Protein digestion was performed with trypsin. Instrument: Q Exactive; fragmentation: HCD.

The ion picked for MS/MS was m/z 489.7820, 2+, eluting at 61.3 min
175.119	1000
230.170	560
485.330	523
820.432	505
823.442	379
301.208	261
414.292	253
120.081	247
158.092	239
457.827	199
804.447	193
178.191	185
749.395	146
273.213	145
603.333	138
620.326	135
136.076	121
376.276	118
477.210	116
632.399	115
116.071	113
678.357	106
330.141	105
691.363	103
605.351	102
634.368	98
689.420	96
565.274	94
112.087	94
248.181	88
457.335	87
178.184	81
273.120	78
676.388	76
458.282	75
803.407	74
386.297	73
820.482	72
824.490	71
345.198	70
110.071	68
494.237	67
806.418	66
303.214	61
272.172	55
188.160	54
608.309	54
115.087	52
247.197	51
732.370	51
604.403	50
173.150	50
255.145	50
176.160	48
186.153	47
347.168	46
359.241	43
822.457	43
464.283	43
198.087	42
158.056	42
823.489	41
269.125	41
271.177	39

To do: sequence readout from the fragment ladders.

The 2+ precursor at m/z 489.7820 corresponds to a neutral mass of 977.549 Da.

y ions in order from the C-terminus, measured from water plus a proton (19.018):
y1 175.119: +156.101 = R
y3 347.168: +172.049 = tentatively D + G, order unknown
y4 494.237: +147.069 = F
y5 565.274: +71.037 = A
y6 678.357: +113.083 = L/I
From the final y ion to the full peptide (MH+): 300.20 = A with the terminal +229.16

b series, N-terminal end first, starting from the mass of a proton (1.007):
b1 301.208: +300.201 = A with the terminal +229.16
b2 414.292: +113.084 = L/I
b3 485.330: +71.038 = A
b4 632.399: +147.069 = F
b5 689.420: +57.021 = G
b6 804.447: +115.027 = D
MH+ minus water minus the last b ion: 156.10 = R

Calculated mass 977.550 Da; matched peptide [TMT6plex]-ALAFGDR. The steps do not tell L from I, so the letters chosen there are not shown by the ladders.

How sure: 99%
Peak annotations:
  112.087 immonium R-17
  120.081 immonium F
  158.092 y1-17
  175.119 y1
  230.170 intact tag
  273.120 y2-17
  273.213 a1
  301.208 b1
  330.141 y3-17
  347.168 y3
  386.297 a2
  414.292 b2
  457.335 a3
  477.210 y4-17
  485.330 b3
  494.237 y4
  565.274 y5
  604.403 a4
  632.399 b4
  678.357 y6
  689.420 b5
  804.447 b6